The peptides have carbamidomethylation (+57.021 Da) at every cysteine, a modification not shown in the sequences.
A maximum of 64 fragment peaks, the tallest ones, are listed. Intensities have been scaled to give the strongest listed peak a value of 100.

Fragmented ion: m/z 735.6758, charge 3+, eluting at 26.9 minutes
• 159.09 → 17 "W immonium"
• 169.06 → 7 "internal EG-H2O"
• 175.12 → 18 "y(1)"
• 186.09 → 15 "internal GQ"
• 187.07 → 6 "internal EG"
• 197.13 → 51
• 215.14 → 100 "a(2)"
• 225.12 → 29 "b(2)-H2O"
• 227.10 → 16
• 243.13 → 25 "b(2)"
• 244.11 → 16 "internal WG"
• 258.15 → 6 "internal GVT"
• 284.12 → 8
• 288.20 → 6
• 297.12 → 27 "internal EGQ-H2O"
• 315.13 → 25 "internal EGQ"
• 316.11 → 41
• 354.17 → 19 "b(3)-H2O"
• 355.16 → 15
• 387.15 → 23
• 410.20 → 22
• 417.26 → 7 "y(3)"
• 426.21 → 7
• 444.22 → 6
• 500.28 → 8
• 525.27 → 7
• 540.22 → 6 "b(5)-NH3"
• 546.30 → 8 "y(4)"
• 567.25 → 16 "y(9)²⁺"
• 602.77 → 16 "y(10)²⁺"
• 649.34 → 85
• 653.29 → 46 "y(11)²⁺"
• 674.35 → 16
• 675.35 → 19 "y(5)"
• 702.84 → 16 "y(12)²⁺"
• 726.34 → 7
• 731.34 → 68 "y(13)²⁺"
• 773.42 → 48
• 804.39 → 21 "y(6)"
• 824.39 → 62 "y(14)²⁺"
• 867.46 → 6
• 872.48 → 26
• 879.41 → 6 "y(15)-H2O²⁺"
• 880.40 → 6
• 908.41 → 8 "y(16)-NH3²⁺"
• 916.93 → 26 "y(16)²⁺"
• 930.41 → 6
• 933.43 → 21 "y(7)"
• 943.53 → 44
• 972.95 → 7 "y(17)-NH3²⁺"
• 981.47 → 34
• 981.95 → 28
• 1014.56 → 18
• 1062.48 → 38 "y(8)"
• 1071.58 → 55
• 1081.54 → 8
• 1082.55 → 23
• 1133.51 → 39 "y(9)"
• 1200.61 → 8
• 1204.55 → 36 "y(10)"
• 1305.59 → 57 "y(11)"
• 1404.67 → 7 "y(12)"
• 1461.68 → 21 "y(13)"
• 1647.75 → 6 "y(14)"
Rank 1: EIEGQWGVTAAEEEEENKR picked at isotope +1 90%
Modified residues: none
Elemental formula: C92H142N26O37
Backbone bonds with an ion: 15 of 18
Source protein: Gamma-tubulin complex component 3 (TUBGCP3, Q96CW5)
Position in protein: 814-832
Measured neutral mass: 2204.006 Da (M+1 peak)

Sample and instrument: Source species: Homo sapiens. Conditions of this sample: run type: fraction series; strain: Hep3B; material: cells; health: hepatocellular carcinoma; method: Q Exactive, data-dependent LC-MS/MS; fraction: fraction 16. Fragmentation type: HCD.